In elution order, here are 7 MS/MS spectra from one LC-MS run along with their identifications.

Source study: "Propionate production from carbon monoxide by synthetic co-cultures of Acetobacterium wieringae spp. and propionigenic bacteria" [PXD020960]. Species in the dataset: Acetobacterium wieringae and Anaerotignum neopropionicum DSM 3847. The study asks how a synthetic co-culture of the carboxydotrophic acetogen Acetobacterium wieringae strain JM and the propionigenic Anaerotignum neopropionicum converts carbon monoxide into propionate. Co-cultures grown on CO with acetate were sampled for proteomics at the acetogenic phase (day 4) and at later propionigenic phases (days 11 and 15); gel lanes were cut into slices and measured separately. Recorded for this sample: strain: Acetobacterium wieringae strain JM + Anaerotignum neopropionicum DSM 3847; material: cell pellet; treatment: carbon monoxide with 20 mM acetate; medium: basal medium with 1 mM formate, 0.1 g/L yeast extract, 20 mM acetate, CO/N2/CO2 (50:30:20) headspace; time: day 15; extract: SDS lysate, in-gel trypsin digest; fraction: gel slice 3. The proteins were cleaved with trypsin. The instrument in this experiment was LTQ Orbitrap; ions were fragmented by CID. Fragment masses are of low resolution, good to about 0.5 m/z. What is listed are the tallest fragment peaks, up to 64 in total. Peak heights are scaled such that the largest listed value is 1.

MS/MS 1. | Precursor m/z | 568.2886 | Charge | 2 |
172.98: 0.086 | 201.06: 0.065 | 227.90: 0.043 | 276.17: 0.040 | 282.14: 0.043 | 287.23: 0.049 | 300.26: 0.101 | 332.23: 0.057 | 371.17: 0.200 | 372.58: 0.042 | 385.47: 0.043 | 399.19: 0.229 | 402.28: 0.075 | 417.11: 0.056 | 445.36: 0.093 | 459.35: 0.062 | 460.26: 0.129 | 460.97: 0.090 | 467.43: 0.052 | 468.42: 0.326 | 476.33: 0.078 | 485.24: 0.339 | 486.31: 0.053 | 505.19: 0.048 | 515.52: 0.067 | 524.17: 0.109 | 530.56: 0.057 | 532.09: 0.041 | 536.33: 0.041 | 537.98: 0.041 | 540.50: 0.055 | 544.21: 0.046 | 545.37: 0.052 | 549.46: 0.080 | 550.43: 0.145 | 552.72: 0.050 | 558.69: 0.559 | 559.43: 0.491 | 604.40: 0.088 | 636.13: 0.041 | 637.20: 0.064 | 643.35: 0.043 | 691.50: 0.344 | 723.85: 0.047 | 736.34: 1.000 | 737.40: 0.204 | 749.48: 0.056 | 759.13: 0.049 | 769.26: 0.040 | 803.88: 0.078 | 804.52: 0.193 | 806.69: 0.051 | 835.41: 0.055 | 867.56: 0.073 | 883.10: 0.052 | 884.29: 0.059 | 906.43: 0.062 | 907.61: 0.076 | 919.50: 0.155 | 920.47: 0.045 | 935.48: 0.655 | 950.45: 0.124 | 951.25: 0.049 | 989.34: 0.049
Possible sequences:
- SIMLSQEAEK - 99%
Precursor mass error: +3.1 ppm; Protein: 4-hydroxy-tetrahydrodipicolinate synthase (dapA, A0ABY6HC06); Measured neutral mass: 1134.563 Da; Stretches of unproven order: S1-I2, E7-A8, E9-K10
Annotation:
172.98: 0.086 "unknown" | 201.06: 0.065 "unknown" | 227.90: 0.043 "unknown" | 276.17: 0.040 "y2+" | 282.14: 0.043 "unknown" | 287.23: 0.049 "unknown" | 300.26: 0.101 "unknown" | 332.23: 0.057 "b3+" | 371.17: 0.200 "unknown" | 372.58: 0.042 "unknown" | 385.47: 0.043 "unknown" | 399.19: 0.229 "unknown" | 402.28: 0.075 "unknown" | 417.11: 0.056 "unknown" | 445.36: 0.093 "b4+" | 459.35: 0.062 "unknown" | 460.26: 0.129 "unknown" | 460.97: 0.090 "unknown" | 467.43: 0.052 "unknown" | 468.42: 0.326 "y8++" | 476.33: 0.078 "y4+" | 485.24: 0.339 "unknown" | 486.31: 0.053 "unknown" | 505.19: 0.048 "unknown" | 515.52: 0.067 "unknown" | 524.17: 0.109 "unknown" | 530.56: 0.057 "unknown" | 532.09: 0.041 "unknown" | 536.33: 0.041 "unknown" | 537.98: 0.041 "unknown" | 540.50: 0.055 "unknown" | 544.21: 0.046 "unknown" | 545.37: 0.052 "unknown" | 549.46: 0.080 "unknown" | 550.43: 0.145 "unknown" | 552.72: 0.050 "unknown" | 558.69: 0.559 "unknown" | 559.43: 0.491 "parent-H2O++" | 604.40: 0.088 "y5+" | 636.13: 0.041 "unknown" | 637.20: 0.064 "unknown" | 643.35: 0.043 "b6-NH3+" | 691.50: 0.344 "y6+" | 723.85: 0.047 "unknown" | 736.34: 1.000 "unknown" | 737.40: 0.204 "unknown" | 749.48: 0.056 "unknown" | 759.13: 0.049 "unknown" | 769.26: 0.040 "unknown" | 803.88: 0.078 "unknown" | 804.52: 0.193 "y7+" | 806.69: 0.051 "unknown" | 835.41: 0.055 "unknown" | 867.56: 0.073 "unknown" | 883.10: 0.052 "unknown" | 884.29: 0.059 "unknown" | 906.43: 0.062 "unknown" | 907.61: 0.076 "unknown" | 919.50: 0.155 "unknown" | 920.47: 0.045 "unknown" | 935.48: 0.655 "y8+" | 950.45: 0.124 "unknown" | 951.25: 0.049 "unknown" | 989.34: 0.049 "unknown"

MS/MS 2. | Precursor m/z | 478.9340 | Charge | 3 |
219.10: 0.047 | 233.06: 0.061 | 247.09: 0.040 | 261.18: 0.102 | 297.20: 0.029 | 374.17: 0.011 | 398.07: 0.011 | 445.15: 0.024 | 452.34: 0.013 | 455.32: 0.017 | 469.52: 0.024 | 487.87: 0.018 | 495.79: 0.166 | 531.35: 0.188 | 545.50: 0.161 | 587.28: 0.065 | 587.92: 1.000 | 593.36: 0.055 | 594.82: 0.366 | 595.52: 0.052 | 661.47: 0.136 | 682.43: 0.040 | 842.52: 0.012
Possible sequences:
- IFIAPNADPAIHR - 90%
Precursor mass error: +1.6 ppm; Measured neutral mass: 1433.780 Da; Stretches of unproven order: P5-D8, P9-R13
Annotation:
219.10: 0.047 "unknown" | 233.06: 0.061 "a2+" | 247.09: 0.040 "unknown" | 261.18: 0.102 "b2+" | 297.20: 0.029 "y5++" | 374.17: 0.011 "b3+" | 398.07: 0.011 "unknown" | 445.15: 0.024 "b4+" | 452.34: 0.013 "unknown" | 455.32: 0.017 "unknown" | 469.52: 0.024 "unknown" | 487.87: 0.018 "unknown" | 495.79: 0.166 "y9++" | 531.35: 0.188 "y10++" | 545.50: 0.161 "unknown" | 587.28: 0.065 "unknown" | 587.92: 1.000 "y11++" | 593.36: 0.055 "y5+" | 594.82: 0.366 "unknown" | 595.52: 0.052 "unknown" | 661.47: 0.136 "y12++" | 682.43: 0.040 "unknown" | 842.52: 0.012 "b8+"

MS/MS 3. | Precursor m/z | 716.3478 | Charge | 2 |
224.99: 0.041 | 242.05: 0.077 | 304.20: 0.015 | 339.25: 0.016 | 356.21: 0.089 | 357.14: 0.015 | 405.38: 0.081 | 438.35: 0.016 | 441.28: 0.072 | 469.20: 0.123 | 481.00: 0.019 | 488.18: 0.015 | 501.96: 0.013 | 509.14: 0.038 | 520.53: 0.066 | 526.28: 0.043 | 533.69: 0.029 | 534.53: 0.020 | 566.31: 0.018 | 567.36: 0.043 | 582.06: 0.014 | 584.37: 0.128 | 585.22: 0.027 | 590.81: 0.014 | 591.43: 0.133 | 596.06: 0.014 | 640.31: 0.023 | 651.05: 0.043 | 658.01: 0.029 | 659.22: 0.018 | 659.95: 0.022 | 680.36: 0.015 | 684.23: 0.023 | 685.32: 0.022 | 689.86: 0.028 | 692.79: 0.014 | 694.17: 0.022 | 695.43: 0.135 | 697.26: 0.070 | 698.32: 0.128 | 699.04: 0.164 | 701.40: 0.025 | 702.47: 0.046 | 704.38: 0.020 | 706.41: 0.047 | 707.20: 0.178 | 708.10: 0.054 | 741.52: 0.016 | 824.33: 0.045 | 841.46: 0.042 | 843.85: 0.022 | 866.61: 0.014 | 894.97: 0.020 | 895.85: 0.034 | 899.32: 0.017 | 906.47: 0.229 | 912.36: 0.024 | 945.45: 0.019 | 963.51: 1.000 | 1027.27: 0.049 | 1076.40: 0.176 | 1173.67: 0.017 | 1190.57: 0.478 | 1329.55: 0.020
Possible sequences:
- IQNIGWEADTER - 99%
Precursor mass error: +1.4 ppm; Protein: Clostridial hydrophobic W (FXB42_06730, A0A5D0WQQ7); Measured neutral mass: 1430.681 Da; Stretches of unproven order: W6-E7, E11-R12
Annotation:
224.99: 0.041 "b2-NH3+" | 242.05: 0.077 "b2+" | 304.20: 0.015 "y2+" | 339.25: 0.016 "unknown" | 356.21: 0.089 "b3+" | 357.14: 0.015 "b3+ 13C" | 405.38: 0.081 "y3+" | 438.35: 0.016 "unknown" | 441.28: 0.072 "a4+" | 469.20: 0.123 "b4+" | 481.00: 0.019 "unknown" | 488.18: 0.015 "unknown" | 501.96: 0.013 "unknown" | 509.14: 0.038 "b5-NH3+" | 520.53: 0.066 "unknown" | 526.28: 0.043 "b5+" | 533.69: 0.029 "unknown" | 534.53: 0.020 "unknown" | 566.31: 0.018 "unknown" | 567.36: 0.043 "unknown" | 582.06: 0.014 "unknown" | 584.37: 0.128 "unknown" | 585.22: 0.027 "unknown" | 590.81: 0.014 "unknown" | 591.43: 0.133 "y5+" | 596.06: 0.014 "unknown" | 640.31: 0.023 "unknown" | 651.05: 0.043 "unknown" | 658.01: 0.029 "unknown" | 659.22: 0.018 "unknown" | 659.95: 0.022 "y11++" | 680.36: 0.015 "unknown" | 684.23: 0.023 "unknown" | 685.32: 0.022 "unknown" | 689.86: 0.028 "unknown" | 692.79: 0.014 "unknown" | 694.17: 0.022 "unknown" | 695.43: 0.135 "b6-NH3+" | 697.26: 0.070 "unknown" | 698.32: 0.128 "unknown" | 699.04: 0.164 "unknown" | 701.40: 0.025 "unknown" | 702.47: 0.046 "y6-H2O+" | 704.38: 0.020 "unknown" | 706.41: 0.047 "unknown" | 707.20: 0.178 "parent-H2O++" | 708.10: 0.054 "unknown" | 741.52: 0.016 "unknown" | 824.33: 0.045 "b7-NH3+" | 841.46: 0.042 "b7+" | 843.85: 0.022 "unknown" | 866.61: 0.014 "unknown" | 894.97: 0.020 "unknown" | 895.85: 0.034 "unknown" | 899.32: 0.017 "unknown" | 906.47: 0.229 "y7+" | 912.36: 0.024 "b8+" | 945.45: 0.019 "unknown" | 963.51: 1.000 "y8+" | 1027.27: 0.049 "unknown" | 1076.40: 0.176 "y9+" | 1173.67: 0.017 "unknown" | 1190.57: 0.478 "y10+" | 1329.55: 0.020 "unknown"

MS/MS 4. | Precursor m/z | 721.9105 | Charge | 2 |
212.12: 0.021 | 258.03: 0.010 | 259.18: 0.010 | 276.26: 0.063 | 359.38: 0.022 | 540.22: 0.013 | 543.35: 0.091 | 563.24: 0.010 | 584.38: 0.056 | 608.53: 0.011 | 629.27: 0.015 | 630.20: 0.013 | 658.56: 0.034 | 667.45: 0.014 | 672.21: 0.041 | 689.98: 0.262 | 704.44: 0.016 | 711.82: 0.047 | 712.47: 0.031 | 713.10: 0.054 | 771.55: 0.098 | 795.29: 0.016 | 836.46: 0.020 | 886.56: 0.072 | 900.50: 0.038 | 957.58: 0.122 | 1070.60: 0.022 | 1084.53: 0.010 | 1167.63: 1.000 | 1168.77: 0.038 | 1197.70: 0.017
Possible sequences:
- M[Oxidation]KPIADLDALLAR - 99%
Precursor mass error: +7.0 ppm; Measured neutral mass: 1441.806 Da; Stretches of unproven order: M1-K2, A9-L10, A12-R13
Annotation:
212.12: 0.021 "unknown" | 258.03: 0.010 "unknown" | 259.18: 0.010 "unknown" | 276.26: 0.063 "b2+" | 359.38: 0.022 "y3+" | 540.22: 0.013 "unknown" | 543.35: 0.091 "y5+" | 563.24: 0.010 "unknown" | 584.38: 0.056 "y11++" | 608.53: 0.011 "unknown" | 629.27: 0.015 "unknown" | 630.20: 0.013 "unknown" | 658.56: 0.034 "y6+" | 667.45: 0.014 "unknown" | 672.21: 0.041 "b6+" | 689.98: 0.262 "unknown" | 704.44: 0.016 "unknown" | 711.82: 0.047 "unknown" | 712.47: 0.031 "unknown" | 713.10: 0.054 "parent-H2O++" | 771.55: 0.098 "y7+" | 795.29: 0.016 "unknown" | 836.46: 0.020 "unknown" | 886.56: 0.072 "y8+" | 900.50: 0.038 "b8+" | 957.58: 0.122 "y9+" | 1070.60: 0.022 "y10+" | 1084.53: 0.010 "b10+" | 1167.63: 1.000 "y11+" | 1168.77: 0.038 "y11+ 13C" | 1197.70: 0.017 "b11+"

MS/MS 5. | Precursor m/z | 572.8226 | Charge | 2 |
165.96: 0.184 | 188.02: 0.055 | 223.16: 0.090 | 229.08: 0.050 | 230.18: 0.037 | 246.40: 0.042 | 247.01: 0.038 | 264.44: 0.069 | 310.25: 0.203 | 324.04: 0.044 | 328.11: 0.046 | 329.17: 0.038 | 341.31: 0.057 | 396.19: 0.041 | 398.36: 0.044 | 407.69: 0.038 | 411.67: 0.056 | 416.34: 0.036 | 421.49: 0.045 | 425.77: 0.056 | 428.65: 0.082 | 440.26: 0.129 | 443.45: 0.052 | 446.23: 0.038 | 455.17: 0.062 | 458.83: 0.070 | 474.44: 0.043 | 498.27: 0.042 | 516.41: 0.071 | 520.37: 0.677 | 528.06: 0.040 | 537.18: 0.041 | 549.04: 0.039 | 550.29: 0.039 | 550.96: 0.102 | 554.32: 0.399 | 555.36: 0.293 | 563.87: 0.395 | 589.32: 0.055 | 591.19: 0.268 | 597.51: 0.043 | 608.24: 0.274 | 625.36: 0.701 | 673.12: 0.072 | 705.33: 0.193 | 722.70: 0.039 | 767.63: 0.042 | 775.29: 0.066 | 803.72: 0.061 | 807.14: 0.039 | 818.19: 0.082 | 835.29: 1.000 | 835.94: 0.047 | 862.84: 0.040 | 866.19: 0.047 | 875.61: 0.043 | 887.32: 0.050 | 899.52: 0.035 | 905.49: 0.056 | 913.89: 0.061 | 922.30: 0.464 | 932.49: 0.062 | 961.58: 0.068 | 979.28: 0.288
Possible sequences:
- VLGGLNAPISGF - 99%
Precursor mass error: +1.6 ppm; Protein: Large ribosomal subunit protein uL10 (rplJ, A0A1F2PFA2); Measured neutral mass: 1143.631 Da; Stretches of unproven order: V1-L2, P8-I9
Annotation:
165.96: 0.184 "y1+" | 188.02: 0.055 "unknown" | 223.16: 0.090 "y2+" | 229.08: 0.050 "unknown" | 230.18: 0.037 "unknown" | 246.40: 0.042 "unknown" | 247.01: 0.038 "unknown" | 264.44: 0.069 "unknown" | 310.25: 0.203 "y3+" | 324.04: 0.044 "unknown" | 328.11: 0.046 "unknown" | 329.17: 0.038 "unknown" | 341.31: 0.057 "unknown" | 396.19: 0.041 "unknown" | 398.36: 0.044 "unknown" | 407.69: 0.038 "unknown" | 411.67: 0.056 "unknown" | 416.34: 0.036 "unknown" | 421.49: 0.045 "unknown" | 425.77: 0.056 "unknown" | 428.65: 0.082 "unknown" | 440.26: 0.129 "b5+" | 443.45: 0.052 "unknown" | 446.23: 0.038 "unknown" | 455.17: 0.062 "unknown" | 458.83: 0.070 "unknown" | 474.44: 0.043 "unknown" | 498.27: 0.042 "unknown" | 516.41: 0.071 "unknown" | 520.37: 0.677 "y5+" | 528.06: 0.040 "unknown" | 537.18: 0.041 "b6-NH3+" | 549.04: 0.039 "unknown" | 550.29: 0.039 "unknown" | 550.96: 0.102 "unknown" | 554.32: 0.399 "b6+" | 555.36: 0.293 "unknown" | 563.87: 0.395 "parent-H2O++" | 589.32: 0.055 "unknown" | 591.19: 0.268 "y6+" | 597.51: 0.043 "unknown" | 608.24: 0.274 "b7-NH3+" | 625.36: 0.701 "b7+" | 673.12: 0.072 "unknown" | 705.33: 0.193 "y7+" | 722.70: 0.039 "unknown" | 767.63: 0.042 "unknown" | 775.29: 0.066 "unknown" | 803.72: 0.061 "unknown" | 807.14: 0.039 "unknown" | 818.19: 0.082 "y8+" | 835.29: 1.000 "b9+" | 835.94: 0.047 "unknown" | 862.84: 0.040 "unknown" | 866.19: 0.047 "unknown" | 875.61: 0.043 "unknown" | 887.32: 0.050 "unknown" | 899.52: 0.035 "unknown" | 905.49: 0.056 "b10-NH3+" | 913.89: 0.061 "unknown" | 922.30: 0.464 "b10+" | 932.49: 0.062 "y10+" | 961.58: 0.068 "b11-H2O+" | 979.28: 0.288 "b11+"

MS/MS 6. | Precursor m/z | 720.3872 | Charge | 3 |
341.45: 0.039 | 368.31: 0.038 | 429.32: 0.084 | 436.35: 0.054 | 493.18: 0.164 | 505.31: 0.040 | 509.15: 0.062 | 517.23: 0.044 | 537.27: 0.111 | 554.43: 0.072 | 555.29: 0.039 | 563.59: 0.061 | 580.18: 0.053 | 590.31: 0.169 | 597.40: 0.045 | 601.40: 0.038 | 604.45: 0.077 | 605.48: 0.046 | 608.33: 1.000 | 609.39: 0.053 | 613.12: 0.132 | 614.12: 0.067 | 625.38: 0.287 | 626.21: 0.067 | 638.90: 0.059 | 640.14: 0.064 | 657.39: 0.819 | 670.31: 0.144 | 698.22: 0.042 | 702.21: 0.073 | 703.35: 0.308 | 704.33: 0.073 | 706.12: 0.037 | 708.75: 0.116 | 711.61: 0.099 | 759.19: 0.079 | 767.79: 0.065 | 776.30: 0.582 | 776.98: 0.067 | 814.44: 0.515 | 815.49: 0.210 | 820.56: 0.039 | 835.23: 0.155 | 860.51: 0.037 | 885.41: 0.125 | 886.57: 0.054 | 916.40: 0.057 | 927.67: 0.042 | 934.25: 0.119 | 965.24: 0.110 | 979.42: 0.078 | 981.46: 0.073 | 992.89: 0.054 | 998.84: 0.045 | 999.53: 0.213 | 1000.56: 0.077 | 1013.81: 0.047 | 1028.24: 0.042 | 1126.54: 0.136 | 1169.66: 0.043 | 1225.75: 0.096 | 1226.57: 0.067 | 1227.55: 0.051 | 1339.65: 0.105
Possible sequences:
- VLGGLNAPISGFVNVLN[Deamidated]GNM[Oxidation]R - 98%
Precursor mass error: +8.9 ppm; Protein: Large ribosomal subunit protein uL10 (rplJ, A0A1F2PFA2); Measured neutral mass: 2158.140 Da; Stretches of unproven order: V1-L5, P8-I9, S10-G11, V15-L16, G18-M20
Annotation:
341.45: 0.039 "unknown" | 368.31: 0.038 "unknown" | 429.32: 0.084 "unknown" | 436.35: 0.054 "unknown" | 493.18: 0.164 "y4+" | 505.31: 0.040 "unknown" | 509.15: 0.062 "unknown" | 517.23: 0.044 "y9++" | 537.27: 0.111 "b6-NH3+" | 554.43: 0.072 "b6+" | 555.29: 0.039 "unknown" | 563.59: 0.061 "unknown" | 580.18: 0.053 "unknown" | 590.31: 0.169 "unknown" | 597.40: 0.045 "unknown" | 601.40: 0.038 "unknown" | 604.45: 0.077 "unknown" | 605.48: 0.046 "unknown" | 608.33: 1.000 "y5+" | 609.39: 0.053 "y5+ 13C" | 613.12: 0.132 "b13++" | 614.12: 0.067 "unknown" | 625.38: 0.287 "b7+" | 626.21: 0.067 "b7+ 13C" | 638.90: 0.059 "unknown" | 640.14: 0.064 "unknown" | 657.39: 0.819 "unknown" | 670.31: 0.144 "b14++" | 698.22: 0.042 "unknown" | 702.21: 0.073 "unknown" | 703.35: 0.308 "y6-H2O+" | 704.33: 0.073 "unknown" | 706.12: 0.037 "unknown" | 708.75: 0.116 "unknown" | 711.61: 0.099 "unknown" | 759.19: 0.079 "unknown" | 767.79: 0.065 "unknown" | 776.30: 0.582 "b16++" | 776.98: 0.067 "unknown" | 814.44: 0.515 "unknown" | 815.49: 0.210 "unknown" | 820.56: 0.039 "unknown" | 835.23: 0.155 "b9+" | 860.51: 0.037 "y16++" | 885.41: 0.125 "unknown" | 886.57: 0.054 "unknown" | 916.40: 0.057 "y8-H2O+" | 927.67: 0.042 "unknown" | 934.25: 0.119 "y8+" | 965.24: 0.110 "y19-H2O++ or y19-NH3++" | 979.42: 0.078 "b11+" | 981.46: 0.073 "unknown" | 992.89: 0.054 "b20++" | 998.84: 0.045 "unknown" | 999.53: 0.213 "unknown" | 1000.56: 0.077 "unknown" | 1013.81: 0.047 "unknown" | 1028.24: 0.042 "unknown" | 1126.54: 0.136 "b12+" | 1169.66: 0.043 "unknown" | 1225.75: 0.096 "b13+" | 1226.57: 0.067 "b13+ 13C" | 1227.55: 0.051 "unknown" | 1339.65: 0.105 "b14+"

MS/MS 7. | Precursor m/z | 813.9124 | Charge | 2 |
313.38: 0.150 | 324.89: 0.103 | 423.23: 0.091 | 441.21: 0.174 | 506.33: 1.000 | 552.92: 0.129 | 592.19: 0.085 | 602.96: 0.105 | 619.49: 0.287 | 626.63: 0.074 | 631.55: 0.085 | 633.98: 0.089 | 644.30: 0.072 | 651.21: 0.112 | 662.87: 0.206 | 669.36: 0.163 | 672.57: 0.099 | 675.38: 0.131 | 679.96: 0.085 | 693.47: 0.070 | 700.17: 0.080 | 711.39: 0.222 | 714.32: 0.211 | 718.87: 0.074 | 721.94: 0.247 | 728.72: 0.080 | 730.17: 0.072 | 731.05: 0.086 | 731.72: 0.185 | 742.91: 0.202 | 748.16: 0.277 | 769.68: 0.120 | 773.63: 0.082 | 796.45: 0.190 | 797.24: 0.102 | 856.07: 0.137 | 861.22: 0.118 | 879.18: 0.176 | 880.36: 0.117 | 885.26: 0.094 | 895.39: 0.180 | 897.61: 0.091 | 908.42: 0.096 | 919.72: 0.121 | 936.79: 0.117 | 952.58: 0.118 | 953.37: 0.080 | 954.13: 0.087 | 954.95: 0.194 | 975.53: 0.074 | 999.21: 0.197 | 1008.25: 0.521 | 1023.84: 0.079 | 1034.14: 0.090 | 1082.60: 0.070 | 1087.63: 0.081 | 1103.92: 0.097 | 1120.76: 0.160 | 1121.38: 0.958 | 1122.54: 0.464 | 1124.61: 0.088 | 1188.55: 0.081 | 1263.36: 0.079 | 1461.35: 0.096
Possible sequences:
- VIADYIGFEIPNEF - 90%
Precursor mass error: +7.7 ppm; Protein: Hypoxanthine phosphoribosyltransferase (hpt, A0ABY6HFS5); Measured neutral mass: 1625.810 Da; Stretches of unproven order: V1-I6, P11-F14
Annotation:
313.38: 0.150 "unknown" | 324.89: 0.103 "unknown" | 423.23: 0.091 "unknown" | 441.21: 0.174 "unknown" | 506.33: 1.000 "y4+" | 552.92: 0.129 "unknown" | 592.19: 0.085 "unknown" | 602.96: 0.105 "unknown" | 619.49: 0.287 "unknown" | 626.63: 0.074 "unknown" | 631.55: 0.085 "unknown" | 633.98: 0.089 "unknown" | 644.30: 0.072 "unknown" | 651.21: 0.112 "unknown" | 662.87: 0.206 "unknown" | 669.36: 0.163 "unknown" | 672.57: 0.099 "unknown" | 675.38: 0.131 "b6+" | 679.96: 0.085 "unknown" | 693.47: 0.070 "unknown" | 700.17: 0.080 "unknown" | 711.39: 0.222 "unknown" | 714.32: 0.211 "b7-H2O+" | 718.87: 0.074 "unknown" | 721.94: 0.247 "unknown" | 728.72: 0.080 "unknown" | 730.17: 0.072 "y6-H2O+" | 731.05: 0.086 "unknown" | 731.72: 0.185 "unknown" | 742.91: 0.202 "unknown" | 748.16: 0.277 "y6+" | 769.68: 0.120 "unknown" | 773.63: 0.082 "unknown" | 796.45: 0.190 "unknown" | 797.24: 0.102 "unknown" | 856.07: 0.137 "unknown" | 861.22: 0.118 "b8-H2O+" | 879.18: 0.176 "b8+" | 880.36: 0.117 "b8+ 13C" | 885.26: 0.094 "unknown" | 895.39: 0.180 "y7+" | 897.61: 0.091 "unknown" | 908.42: 0.096 "unknown" | 919.72: 0.121 "unknown" | 936.79: 0.117 "unknown" | 952.58: 0.118 "y8+" | 953.37: 0.080 "unknown" | 954.13: 0.087 "unknown" | 954.95: 0.194 "unknown" | 975.53: 0.074 "unknown" | 999.21: 0.197 "unknown" | 1008.25: 0.521 "b9+" | 1023.84: 0.079 "unknown" | 1034.14: 0.090 "unknown" | 1082.60: 0.070 "unknown" | 1087.63: 0.081 "unknown" | 1103.92: 0.097 "unknown" | 1120.76: 0.160 "unknown" | 1121.38: 0.958 "b10+" | 1122.54: 0.464 "b10+ 13C" | 1124.61: 0.088 "unknown" | 1188.55: 0.081 "unknown" | 1263.36: 0.079 "unknown" | 1461.35: 0.096 "unknown"